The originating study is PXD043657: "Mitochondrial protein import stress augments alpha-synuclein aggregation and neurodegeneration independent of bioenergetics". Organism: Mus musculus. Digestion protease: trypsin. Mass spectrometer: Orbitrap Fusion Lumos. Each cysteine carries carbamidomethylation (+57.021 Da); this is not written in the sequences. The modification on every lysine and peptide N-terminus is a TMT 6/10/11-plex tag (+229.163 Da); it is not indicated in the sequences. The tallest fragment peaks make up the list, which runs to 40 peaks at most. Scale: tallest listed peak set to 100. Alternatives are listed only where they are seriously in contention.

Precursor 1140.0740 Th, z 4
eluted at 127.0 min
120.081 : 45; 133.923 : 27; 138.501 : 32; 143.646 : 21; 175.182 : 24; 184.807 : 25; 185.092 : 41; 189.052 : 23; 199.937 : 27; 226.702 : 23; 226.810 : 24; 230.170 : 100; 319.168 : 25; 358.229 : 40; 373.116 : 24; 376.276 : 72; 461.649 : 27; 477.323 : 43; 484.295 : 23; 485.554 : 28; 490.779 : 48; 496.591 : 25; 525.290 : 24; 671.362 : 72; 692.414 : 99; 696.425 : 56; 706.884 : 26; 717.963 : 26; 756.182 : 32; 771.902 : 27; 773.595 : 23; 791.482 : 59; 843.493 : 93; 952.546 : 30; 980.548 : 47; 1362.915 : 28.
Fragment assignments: 120.08 imm F, 185.09 internal SP, 230.17 tag ion, 358.23 b1, 376.28 y1, 477.32 y2, 490.78 b6++, 671.36 b9++, 692.41 y4, 696.43 b4, 706.88 b10++, 791.48 y5, 843.49 b5, 980.55 b6
Likeliest peptide: QPLQFHVFDAEDGATSPSSDTFLGSTECTLGQIVSQTK
Probability: 90%
Modifications: only the fixed ones
Molecular formula: C193[13C]8H312N48[15N]2O68S
Calculated monoisotopic mass: 4556.2423 Da
Matched intensity: 60%
Bonds covered: 10 of 37
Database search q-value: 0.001
From protein: Copine-6 (Cpne6, Q9Z140)
Order not shown by the fragments: P2-Q4, V7-D9, E11-I33, S35-Q36